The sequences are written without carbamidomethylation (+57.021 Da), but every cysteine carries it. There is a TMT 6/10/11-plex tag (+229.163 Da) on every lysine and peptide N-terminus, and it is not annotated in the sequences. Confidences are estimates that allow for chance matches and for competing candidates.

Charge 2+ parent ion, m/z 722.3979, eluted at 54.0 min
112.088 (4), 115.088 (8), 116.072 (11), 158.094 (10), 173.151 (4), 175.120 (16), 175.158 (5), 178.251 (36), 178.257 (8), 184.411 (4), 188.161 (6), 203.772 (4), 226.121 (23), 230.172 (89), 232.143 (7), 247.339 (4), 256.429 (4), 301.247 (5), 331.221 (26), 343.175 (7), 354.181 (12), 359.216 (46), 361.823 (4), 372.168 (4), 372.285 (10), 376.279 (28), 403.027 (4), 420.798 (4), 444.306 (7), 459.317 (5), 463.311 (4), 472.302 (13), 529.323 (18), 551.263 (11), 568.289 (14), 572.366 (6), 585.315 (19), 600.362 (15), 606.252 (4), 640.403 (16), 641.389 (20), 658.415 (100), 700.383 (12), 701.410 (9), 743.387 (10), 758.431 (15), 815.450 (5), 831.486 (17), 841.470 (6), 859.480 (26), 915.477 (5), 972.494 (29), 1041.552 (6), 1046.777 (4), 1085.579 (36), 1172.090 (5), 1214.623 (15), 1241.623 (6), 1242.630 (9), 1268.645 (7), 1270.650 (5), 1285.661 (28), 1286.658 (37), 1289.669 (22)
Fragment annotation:
175.12 y(1)+ +R
232.14 y(2)+ +G
585.32 y(5)+ +PQQ
743.39 y(7)+ +GT
915.48 y(9)+ +AT
972.49 y(10)+ +G
1085.58 y(11)+ +L
359.22 b(1)+ +E
472.30 b(2)+ +L
529.32 b(3)+ +G
600.36 b(4)+ +A
701.41 b(5)+ +T
758.43 b(6)+ +G
859.48 b(7)+ +T
158.09 y(1)-NH3+
343.18 y(3)-NH3+
568.29 y(5)-NH3+
841.47 b(7)-H2O+
331.22 a(1)+
444.31 a(2)+
572.37 a(4)+
831.49 a(7)+
354.18 int(PQQ)
112.09 immonium R-NH3
230.17 cleaved tag
Top candidate: ELGATGTPQQGR 99%
Molecular formula: C57[13C]4H103N18[15N]O21
Monoisotopic mass: 1442.7680 Da
Intensity explained: 48%
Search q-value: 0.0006
Protein: Molybdopterin oxidoreductase (Dhaf_4570, B8FWS3)
Protein's organism: Desulfitobacterium hafniense
Measured neutral mass: 1442.781 Da
Order taken from the database: P8-Q10

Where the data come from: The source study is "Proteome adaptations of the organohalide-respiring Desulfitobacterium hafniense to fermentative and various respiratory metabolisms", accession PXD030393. The origin of the sample is Desulfitobacterium hafniense DCB-2. Sample conditions: strain: DCB-2; material: cells; extract: OFF-Gel peptide fraction; fraction: 07. Protease: trypsin. The instrument in this experiment was Orbitrap Fusion Lumos; ions were fragmented by HCD.